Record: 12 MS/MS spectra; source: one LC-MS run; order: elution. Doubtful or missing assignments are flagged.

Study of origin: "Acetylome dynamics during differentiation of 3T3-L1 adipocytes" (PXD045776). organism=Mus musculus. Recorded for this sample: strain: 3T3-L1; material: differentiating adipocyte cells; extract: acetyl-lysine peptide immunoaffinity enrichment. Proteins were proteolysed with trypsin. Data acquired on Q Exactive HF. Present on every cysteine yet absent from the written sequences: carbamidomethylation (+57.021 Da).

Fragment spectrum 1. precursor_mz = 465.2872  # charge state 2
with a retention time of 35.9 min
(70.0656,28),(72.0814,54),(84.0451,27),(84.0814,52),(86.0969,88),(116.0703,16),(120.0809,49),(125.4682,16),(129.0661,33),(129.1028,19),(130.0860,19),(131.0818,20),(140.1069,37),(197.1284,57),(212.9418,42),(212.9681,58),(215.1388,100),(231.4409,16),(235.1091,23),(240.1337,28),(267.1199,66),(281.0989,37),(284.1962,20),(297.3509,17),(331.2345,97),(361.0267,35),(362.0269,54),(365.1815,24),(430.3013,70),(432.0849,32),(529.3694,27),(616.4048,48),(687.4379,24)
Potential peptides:
1) EIASVVK[Propionyl]K, fairly confident
Measured neutral mass: 928.560 Da
Peak annotations: imm(V) 72.0814, imm(E-H2O) 84.0451, imm(K-NH3) 84.0814, imm(L/I) 86.0969, y(1)-H2O 129.1028, y(1)-NH3 130.0860, a(2) 215.1388, y(2) 331.2345, y(3) 430.3013, y(4) 529.3694, y(5) 616.4048, y(6) 687.4379

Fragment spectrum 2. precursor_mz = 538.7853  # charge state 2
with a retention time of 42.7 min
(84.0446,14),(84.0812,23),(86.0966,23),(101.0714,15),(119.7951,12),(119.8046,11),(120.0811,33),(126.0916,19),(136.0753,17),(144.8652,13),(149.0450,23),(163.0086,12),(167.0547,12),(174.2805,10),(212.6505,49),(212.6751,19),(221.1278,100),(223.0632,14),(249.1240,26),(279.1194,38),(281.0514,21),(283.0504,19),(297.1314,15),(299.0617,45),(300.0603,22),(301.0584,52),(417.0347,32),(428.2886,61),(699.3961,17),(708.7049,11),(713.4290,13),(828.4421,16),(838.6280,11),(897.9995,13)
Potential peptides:
1) TFEGVDPK[Propionyl]K, doubtful
2) TFEGVDPKK[Propionyl], doubtful
The fragments leave the site open.
Measured neutral mass: 1075.556 Da
Peak annotations (first sequence): imm(E-H2O) 84.0446, imm(K-NH3) 84.0812, imm(F) 120.0811, a(2) 221.1278, b(2) 249.1240, y(3) 428.2886, y(6) 699.3961, y(7) 828.4421

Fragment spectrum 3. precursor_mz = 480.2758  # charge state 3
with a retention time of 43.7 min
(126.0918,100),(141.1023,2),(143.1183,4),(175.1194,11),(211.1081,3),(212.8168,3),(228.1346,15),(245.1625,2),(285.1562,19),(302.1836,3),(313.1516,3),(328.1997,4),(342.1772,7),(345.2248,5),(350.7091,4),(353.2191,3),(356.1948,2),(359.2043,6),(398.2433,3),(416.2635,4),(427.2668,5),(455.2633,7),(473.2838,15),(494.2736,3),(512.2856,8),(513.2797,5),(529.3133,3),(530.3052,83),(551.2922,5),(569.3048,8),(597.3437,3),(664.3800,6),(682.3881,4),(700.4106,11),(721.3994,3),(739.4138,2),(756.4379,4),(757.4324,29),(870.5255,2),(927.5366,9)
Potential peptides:
1) K[Acetyl]GGARGQRPEAIR picked at isotope +1, tentative
Measured neutral mass: 1437.806 Da (M+1 peak)
Peak annotations: imm(K(ac)-NH3) 126.0918, a(1) 143.1183, y(1) 175.1194, b(2)-NH3 211.1081, b(2) 228.1346, b(3) 285.1562, a(4) 328.1997, b(4) 356.1948

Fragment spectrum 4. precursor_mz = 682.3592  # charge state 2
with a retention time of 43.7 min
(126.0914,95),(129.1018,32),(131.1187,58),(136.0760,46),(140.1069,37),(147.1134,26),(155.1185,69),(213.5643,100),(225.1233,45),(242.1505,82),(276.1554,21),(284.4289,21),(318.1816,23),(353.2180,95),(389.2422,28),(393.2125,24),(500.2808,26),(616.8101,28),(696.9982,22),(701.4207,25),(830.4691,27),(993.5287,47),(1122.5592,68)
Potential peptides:
1) IQEYEK[Propionyl]QLEK, fairly confident
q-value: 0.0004; Measured neutral mass: 1362.704 Da
Peak annotations: y(1)-H2O 129.1018, imm(Y) 136.0760, y(1) 147.1134, b(2)-NH3 225.1233, b(2) 242.1505, y(2) 276.1554, y(3) 389.2422, y(9)-H2O 2+ 616.8101, y(5) 701.4207, y(6) 830.4691, y(7) 993.5287, y(8) 1122.5592

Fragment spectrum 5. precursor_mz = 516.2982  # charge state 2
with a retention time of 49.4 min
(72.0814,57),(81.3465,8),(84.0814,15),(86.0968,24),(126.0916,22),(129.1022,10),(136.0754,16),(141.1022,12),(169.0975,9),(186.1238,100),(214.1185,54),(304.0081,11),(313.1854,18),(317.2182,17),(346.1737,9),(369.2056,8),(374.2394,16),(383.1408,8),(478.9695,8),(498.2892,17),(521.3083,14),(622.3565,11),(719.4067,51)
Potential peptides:
1) NVVPTFGK[Acetyl]K, confident
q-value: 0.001; Measured neutral mass: 1030.582 Da
Peak annotations: imm(V) 72.0814, imm(K-NH3) 84.0814, imm(K(ac)-NH3) 126.0916, y(1)-H2O 129.1022, a(2) 186.1238, b(2) 214.1185, b(3) 313.1854, y(2) 317.2182, int. PTF 346.1737, y(3) 374.2394, y(4) 521.3083, y(5) 622.3565, y(6) 719.4067

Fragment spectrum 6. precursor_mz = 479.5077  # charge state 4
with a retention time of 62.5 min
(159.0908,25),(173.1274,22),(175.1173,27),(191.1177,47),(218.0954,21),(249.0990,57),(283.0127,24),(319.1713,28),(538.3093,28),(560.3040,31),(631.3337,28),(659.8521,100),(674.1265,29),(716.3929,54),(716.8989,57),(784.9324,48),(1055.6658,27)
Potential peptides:
1) AFQHLGWIRPGLGYGSR, fairly confident
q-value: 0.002; Measured neutral mass: 1914.002 Da
Peak annotations: imm(W) 159.0908, y(1) 175.1173, a(2) 191.1177, y(3) 319.1713, y(10) 2+ 538.3093, y(11) 2+ 631.3337, y(12) 2+ 659.8521, y(13) 2+ 716.3929, y(13) 2+ isotope 716.8989, y(14) 2+ 784.9324

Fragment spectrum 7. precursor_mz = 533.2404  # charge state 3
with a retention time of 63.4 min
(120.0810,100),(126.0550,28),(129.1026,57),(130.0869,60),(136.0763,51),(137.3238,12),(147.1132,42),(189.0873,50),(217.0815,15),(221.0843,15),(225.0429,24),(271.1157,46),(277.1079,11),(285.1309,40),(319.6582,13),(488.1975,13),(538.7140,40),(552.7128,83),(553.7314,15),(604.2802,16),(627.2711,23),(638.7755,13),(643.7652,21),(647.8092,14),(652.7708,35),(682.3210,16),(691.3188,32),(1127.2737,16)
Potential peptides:
1) TDSSDPM[Oxidation]GPAESLFK, leaning
Measured neutral mass: 1596.699 Da
Peak annotations: imm(F) 120.0810, y(1)-H2O 129.1026, y(1)-NH3 130.0869, y(1) 147.1132, a(2) 189.0873, b(2) 217.0815, y(11) 2+ 604.2802, y(12) 2+ 647.8092, y(13)-H2O 2+ 682.3210, y(13) 2+ 691.3188

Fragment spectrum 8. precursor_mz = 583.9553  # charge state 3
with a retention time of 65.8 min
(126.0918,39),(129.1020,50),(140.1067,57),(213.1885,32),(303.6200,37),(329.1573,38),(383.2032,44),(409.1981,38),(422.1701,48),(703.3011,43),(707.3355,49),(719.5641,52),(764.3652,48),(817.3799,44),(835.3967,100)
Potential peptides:
1) LGGEVSCLVAGTK[Propionyl]CDK, tentative
Measured neutral mass: 1748.844 Da
Peak annotations: y(1)-H2O 129.1020, y(7)-H2O 2+ 409.1981, y(3) 422.1701, b(7) 703.3011, y(5) 707.3355, y(6) 764.3652, y(7)-H2O 817.3799, y(7) 835.3967

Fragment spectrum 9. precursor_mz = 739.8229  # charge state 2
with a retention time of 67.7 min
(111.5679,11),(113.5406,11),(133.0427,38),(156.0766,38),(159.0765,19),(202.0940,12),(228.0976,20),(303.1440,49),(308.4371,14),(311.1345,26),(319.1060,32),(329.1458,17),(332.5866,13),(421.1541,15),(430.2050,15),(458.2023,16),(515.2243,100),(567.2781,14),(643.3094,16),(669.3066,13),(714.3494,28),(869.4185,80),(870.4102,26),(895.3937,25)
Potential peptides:
1) TGCTFPEK[Acetyl]PDFH picked at isotope +1, tentative
Measured neutral mass: 1477.631 Da (M+1 peak)
Peak annotations: imm(C(cam)) 133.0427, y(1) 156.0766, b(2) 159.0765, y(2) 303.1440, b(3) 319.1060, y(4) 515.2243

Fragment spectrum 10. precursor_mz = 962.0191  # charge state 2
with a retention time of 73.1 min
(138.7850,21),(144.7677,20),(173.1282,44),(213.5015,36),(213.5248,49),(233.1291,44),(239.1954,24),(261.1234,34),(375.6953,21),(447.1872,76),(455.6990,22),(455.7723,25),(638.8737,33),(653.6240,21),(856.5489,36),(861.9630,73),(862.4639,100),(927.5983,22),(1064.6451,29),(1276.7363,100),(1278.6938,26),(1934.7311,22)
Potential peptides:
1) TVPYADPDHASLK[Propionyl]ILAR, doubtful
Measured neutral mass: 1922.024 Da
Peak annotations: a(2) 173.1282, int. PYAD 447.1872, y(11) 2+ 638.8737, y(15) 2+ 861.9630, y(15) 2+ isotope 862.4639, y(8) 927.5983, y(9) 1064.6451, y(11) 1276.7363

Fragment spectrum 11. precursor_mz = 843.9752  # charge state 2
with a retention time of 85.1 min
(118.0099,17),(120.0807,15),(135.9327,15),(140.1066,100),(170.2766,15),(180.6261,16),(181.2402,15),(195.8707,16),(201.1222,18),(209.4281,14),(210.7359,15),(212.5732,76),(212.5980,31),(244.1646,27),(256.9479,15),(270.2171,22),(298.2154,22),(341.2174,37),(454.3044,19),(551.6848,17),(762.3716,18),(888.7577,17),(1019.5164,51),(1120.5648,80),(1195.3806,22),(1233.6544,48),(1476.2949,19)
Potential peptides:
1) IGVK[Propionyl]LTGSLSGWTSPK, tentative
Measured neutral mass: 1685.936 Da
Peak annotations: y(2) 244.1646, int. GVK[Propionyl] 341.2174, b(4) 454.3044, y(7) 762.3716, y(10) 1019.5164, y(11) 1120.5648, y(12) 1233.6544

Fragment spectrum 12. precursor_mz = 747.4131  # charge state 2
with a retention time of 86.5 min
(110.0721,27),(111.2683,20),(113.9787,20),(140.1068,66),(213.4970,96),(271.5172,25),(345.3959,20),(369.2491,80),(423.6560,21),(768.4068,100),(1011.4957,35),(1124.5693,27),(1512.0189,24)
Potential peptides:
1) LAK[Propionyl]LQDPFSVYR picked at isotope +1, tentative
Measured neutral mass: 1492.812 Da (M+1 peak)
Peak annotations: b(3) 369.2491, y(6) 768.4068, y(8) 1011.4957, y(9) 1124.5693